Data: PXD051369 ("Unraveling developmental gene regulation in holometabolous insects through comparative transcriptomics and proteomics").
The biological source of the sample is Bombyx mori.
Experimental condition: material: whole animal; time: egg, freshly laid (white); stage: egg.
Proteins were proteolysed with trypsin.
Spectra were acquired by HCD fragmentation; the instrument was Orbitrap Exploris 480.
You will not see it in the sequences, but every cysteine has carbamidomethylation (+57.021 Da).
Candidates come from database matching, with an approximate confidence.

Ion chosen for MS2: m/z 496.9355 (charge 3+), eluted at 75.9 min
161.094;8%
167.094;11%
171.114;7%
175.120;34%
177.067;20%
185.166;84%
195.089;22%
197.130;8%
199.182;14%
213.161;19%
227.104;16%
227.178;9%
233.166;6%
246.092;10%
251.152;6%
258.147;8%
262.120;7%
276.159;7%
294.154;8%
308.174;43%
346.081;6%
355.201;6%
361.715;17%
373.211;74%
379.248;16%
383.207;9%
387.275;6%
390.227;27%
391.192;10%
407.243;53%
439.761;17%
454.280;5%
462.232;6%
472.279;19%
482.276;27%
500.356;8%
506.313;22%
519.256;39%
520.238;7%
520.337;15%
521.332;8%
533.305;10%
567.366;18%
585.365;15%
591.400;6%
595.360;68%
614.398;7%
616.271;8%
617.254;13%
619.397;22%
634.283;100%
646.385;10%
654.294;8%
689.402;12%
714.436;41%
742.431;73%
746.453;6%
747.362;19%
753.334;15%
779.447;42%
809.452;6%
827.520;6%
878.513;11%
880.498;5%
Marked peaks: {"175.120": "y1", "391.192": "y3", "462.232": "y4", "519.256": "y5", "634.283": "y6", "747.362": "y7", "383.207": "b3", "482.276": "b4", "595.360": "b5", "742.431": "b6", "616.271": "y6-H2O", "617.254": "y6-NH3", "454.280": "a4", "567.366": "a5", "714.436": "a6"}
Peptide matches: {"RPEVLFIN(deam)GATDR": "99%"}
Modified residues: deamidation on N8; Elemental formula: C65H105N19O21; Precursor error: +7.7 ppm; Share of listed intensity explained: 37%; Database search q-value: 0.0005; Observed mass: 1487.785 Da; Stretches of unproven order: R1-E3, T11-D12